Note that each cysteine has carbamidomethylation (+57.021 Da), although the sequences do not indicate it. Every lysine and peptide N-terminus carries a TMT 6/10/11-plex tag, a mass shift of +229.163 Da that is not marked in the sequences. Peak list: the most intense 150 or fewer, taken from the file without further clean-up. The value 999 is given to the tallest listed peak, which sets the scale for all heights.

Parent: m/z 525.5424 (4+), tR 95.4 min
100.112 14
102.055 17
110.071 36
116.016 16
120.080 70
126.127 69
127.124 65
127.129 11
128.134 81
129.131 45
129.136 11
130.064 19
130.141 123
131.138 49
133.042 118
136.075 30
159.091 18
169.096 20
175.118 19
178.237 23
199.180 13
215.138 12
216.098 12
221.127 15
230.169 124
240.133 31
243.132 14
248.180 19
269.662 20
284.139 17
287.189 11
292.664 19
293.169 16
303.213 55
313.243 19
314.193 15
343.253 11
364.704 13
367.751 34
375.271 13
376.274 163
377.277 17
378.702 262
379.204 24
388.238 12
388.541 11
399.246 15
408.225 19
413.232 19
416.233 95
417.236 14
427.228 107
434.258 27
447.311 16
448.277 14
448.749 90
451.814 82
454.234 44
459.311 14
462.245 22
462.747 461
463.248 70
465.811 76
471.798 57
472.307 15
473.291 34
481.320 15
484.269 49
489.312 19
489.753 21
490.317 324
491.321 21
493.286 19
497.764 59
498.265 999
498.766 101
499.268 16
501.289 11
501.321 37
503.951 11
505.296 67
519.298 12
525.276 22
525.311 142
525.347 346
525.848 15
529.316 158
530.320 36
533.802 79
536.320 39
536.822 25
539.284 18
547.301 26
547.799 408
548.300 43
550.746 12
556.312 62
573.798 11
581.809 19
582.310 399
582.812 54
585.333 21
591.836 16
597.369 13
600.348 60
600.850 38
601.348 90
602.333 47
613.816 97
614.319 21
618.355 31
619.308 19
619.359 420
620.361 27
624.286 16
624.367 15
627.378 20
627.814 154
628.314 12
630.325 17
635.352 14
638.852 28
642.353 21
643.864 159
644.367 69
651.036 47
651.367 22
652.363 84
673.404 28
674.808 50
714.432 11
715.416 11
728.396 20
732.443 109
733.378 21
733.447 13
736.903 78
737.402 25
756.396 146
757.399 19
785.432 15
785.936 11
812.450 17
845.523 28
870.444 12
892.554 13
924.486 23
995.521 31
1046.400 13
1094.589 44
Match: AFHGNPAAVCLLENK
Confidence: 99%
Runners-up: -
Precursor mass error: +0.3 ppm | Matched intensity: 58% | Bonds covered: 13 of 14 | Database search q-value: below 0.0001 | From protein: Phenazine biosynthesis like protein domain containing (PBLD, A0ABI7ZBV2) | Residues: 15-29 | Species: Felis catus | Neutral mass: 2098.140 Da
Fragment assignments: b(8)++ at 498.265, b(7)++ at 462.747, y(3)+ at 619.359, b(9)++ at 547.799, y(2)+ at 490.317, b(5)++ at 378.702, y(1)+ at 376.274, b(10)++ at 627.814, b(5)+ at 756.396, whole tag at 230.169, reporter at 130.141, immonium C(cam) at 133.042, y(4)+ at 732.443, b(6)++ at 427.228, b(8)++ 13C at 498.766, y(3)-H2O+ at 601.348, reporter at 128.134, immonium F at 120.080, b(7)++ 13C at 463.248, reporter at 126.127, reporter at 127.124, reporter at 131.138, y(3)-NH3+ at 602.333, reporter at 129.131, b(9)+ at 1094.589, b(7)-NH3++ at 454.234, b(9)++ 13C at 548.300, immonium H at 110.071, y(2)-NH3+ at 473.291, internal PAA at 240.133, b(8)+ at 995.521, y(5)+ at 845.523, y(3)+ 13C at 620.361, b(5)++ 13C at 379.204, b(7)+ at 924.486, b(3)+ at 585.333, b(8)-NH3++ at 489.753, y(2)+ 13C at 491.321, b(4)+ at 642.353, internal PA at 169.096, b(5)+ 13C at 757.399, b(9)-NH3++ at 539.284, y(1)+ 13C at 377.277, immonium E at 102.055, b(8)++ 13C2 at 499.268, y(2)-H2O+ at 472.307, internal LE at 243.132, b(2)+ at 448.277, y(4)+ 13C at 733.447, internal LE-CO at 215.138, b(10)++ 13C at 628.314, reporter at 127.129, reporter at 129.136, y(4)-NH3+ at 715.416, y(4)-H2O+ at 714.432

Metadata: Sampled organism(s): Felis catus. Sample conditions: material: kidney cortex. The protease here was trypsin. Instrument = Orbitrap Fusion Lumos.